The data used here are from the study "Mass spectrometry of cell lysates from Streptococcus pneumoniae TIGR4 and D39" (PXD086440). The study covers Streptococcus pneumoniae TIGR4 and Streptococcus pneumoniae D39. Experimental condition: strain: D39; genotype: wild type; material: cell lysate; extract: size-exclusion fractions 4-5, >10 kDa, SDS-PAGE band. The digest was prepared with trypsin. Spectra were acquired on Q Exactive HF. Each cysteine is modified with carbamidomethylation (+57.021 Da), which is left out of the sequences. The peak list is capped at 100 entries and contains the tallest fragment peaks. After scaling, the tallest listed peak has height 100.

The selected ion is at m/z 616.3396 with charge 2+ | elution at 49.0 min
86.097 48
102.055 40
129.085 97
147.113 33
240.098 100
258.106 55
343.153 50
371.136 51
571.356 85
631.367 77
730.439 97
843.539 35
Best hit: EQMIVDQIKK
Reliability: secure, 99%
Close rivals: -
Modifications: none
Elemental formula: C53H94N14O17S
Monoisotopic mass: 1230.6642 Da
Precursor error: +0.4 ppm
Taxon: Streptococcus pneumoniae
Precursor neutral mass: 1230.665 Da
Stretches of unproven order: E1-Q2, D6-K9
Annotation:
240.098,b2-H2O
730.439,y6
631.367,y5
258.106,b2
371.136,b3-H2O
86.097,imm L/I
102.055,a1
843.539,y7
147.113,y1